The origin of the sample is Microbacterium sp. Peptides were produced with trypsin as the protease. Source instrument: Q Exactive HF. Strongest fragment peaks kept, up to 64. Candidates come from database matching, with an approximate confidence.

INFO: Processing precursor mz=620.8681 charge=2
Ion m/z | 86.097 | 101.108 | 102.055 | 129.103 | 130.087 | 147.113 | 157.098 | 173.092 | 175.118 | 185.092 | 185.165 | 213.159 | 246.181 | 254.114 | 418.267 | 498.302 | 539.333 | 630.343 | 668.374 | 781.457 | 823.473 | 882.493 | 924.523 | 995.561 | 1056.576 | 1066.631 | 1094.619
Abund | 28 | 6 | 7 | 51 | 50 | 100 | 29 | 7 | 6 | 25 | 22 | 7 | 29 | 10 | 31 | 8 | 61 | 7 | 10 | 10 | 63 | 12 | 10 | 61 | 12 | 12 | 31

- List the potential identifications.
  #1 LVERIPDTAVK | 99%

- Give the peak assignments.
  y1 at 147.113; b7 at 823.473; b9 at 995.561; y1-H2O at 129.103; y1-NH3 at 130.087; y4 at 418.267; b10 at 1094.619; y2 at 246.181; immonium L/I at 86.097; a2 at 185.165; y8-NH3 at 882.493; a10 at 1066.631; b8 at 924.523; b4 at 498.302; internal-TA at 173.092; b2 at 213.159; y6 at 630.343; immonium E at 102.055; immonium K at 101.108
Probable second peptide in the scan: SPSSTIEPPVAR (2+, m/z 620.83): y1 at 175.118; b2 at 185.092; y5 at 539.333; y6 at 668.374; y7 at 781.457; y10 at 1056.576